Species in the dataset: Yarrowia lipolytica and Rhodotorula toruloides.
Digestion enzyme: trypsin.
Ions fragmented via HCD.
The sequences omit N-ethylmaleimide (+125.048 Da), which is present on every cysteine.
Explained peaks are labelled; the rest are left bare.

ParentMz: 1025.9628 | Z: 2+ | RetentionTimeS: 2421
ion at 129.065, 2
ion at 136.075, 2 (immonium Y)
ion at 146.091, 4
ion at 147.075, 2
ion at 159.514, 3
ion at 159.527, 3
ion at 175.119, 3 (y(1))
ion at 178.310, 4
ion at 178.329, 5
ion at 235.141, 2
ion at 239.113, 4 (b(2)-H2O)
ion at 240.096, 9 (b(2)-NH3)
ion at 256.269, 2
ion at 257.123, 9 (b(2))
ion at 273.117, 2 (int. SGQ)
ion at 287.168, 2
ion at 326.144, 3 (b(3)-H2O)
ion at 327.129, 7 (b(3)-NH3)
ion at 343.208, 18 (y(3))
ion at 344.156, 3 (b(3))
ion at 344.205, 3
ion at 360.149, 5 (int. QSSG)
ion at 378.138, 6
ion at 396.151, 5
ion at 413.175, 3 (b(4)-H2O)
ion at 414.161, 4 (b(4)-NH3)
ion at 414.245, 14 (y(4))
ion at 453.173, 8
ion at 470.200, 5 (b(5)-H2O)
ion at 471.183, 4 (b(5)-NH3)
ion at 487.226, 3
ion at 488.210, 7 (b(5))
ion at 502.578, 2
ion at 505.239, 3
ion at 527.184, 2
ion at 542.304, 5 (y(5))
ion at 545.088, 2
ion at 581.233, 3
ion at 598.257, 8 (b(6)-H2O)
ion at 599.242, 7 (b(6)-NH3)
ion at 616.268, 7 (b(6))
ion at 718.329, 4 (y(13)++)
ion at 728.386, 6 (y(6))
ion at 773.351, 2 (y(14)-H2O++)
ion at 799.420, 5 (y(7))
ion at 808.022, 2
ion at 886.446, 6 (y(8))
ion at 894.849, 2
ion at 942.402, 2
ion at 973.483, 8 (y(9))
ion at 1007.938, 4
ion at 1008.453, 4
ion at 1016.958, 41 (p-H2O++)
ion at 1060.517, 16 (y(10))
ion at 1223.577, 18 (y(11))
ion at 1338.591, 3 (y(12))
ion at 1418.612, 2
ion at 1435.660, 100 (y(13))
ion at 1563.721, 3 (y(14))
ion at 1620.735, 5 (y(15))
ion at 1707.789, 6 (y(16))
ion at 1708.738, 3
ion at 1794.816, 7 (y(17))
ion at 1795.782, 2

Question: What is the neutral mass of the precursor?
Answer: Subtract 1.00728 from the m/z and multiply the result by 2: 2049.911 Da.

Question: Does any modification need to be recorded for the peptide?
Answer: No modifications to list.

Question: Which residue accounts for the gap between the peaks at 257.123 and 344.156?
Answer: The step is 87.033; serine (S) has residue mass 87.032 and matches it.

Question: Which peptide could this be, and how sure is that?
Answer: QQSSGQPDYSSSAWQAPAR
Chance of being right: 0.99
Close rivals: -

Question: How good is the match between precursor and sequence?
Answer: The deviation from the calculated m/z of 1025.9643 is -1.5 ppm.

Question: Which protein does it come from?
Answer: RHTO0S03e02982g1_1 (RHTO0S_03e02982g, A0A061AKI0, Rhodotorula toruloides), residues 267 to 285; the same sequence is also encoded elsewhere (other genes: 1).

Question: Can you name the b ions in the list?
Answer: b2, b3, b5 and b6.